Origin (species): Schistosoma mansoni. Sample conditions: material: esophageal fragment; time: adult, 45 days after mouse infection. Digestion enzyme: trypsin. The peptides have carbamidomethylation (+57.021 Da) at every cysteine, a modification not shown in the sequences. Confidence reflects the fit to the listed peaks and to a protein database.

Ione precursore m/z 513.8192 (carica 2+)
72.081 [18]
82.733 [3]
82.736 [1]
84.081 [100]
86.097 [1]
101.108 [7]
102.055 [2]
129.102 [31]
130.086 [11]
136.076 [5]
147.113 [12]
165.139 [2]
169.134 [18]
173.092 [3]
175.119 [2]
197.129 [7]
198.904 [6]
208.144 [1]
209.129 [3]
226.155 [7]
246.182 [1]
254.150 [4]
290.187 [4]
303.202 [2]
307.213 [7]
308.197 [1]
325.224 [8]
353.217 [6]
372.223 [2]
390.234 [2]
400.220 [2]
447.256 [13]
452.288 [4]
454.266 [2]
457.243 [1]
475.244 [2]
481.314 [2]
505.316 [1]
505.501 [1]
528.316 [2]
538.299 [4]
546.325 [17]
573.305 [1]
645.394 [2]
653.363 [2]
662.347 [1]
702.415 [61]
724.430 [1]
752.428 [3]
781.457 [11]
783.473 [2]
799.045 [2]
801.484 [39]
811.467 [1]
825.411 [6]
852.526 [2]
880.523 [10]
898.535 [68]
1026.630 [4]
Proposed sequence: KPVGVVGSGVK
Confidence: 0.99
Modified residues: none; Formula: C46H83N13O13; Theoretical neutral mass: 1025.6233 Da; Precursor mass error: +0.5 ppm; Bond coverage: 10 of 10; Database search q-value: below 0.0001; Source protein: SRP40_C domain-containing protein (A0A5K4EKH2); Species: Schistosoma mansoni; Neutral mass: 1025.624 Da
Interpreted peaks:
147.11,y1
246.18,y2
303.20,y3
390.23,y4
447.26,y5
546.33,y6
645.39,y7
702.42,y8
801.48,y9
898.54,y10
226.16,b2
325.22,b3
481.31,b5
724.43,b8
781.46,b9
880.52,b10
129.10,y1-18
130.09,y1-17
372.22,y4-18
528.32,y6-18
783.47,y9-18
208.14,b2-18
209.13,b2-17
307.21,b3-18
308.20,b3-17
101.11,a1
852.53,a10
1026.63,parent
169.13,internal PV-28
197.13,internal PV
254.15,internal PVG
353.22,internal PVGV
452.29,internal PVGVV
72.08,Imm-V
84.08,Imm-K-17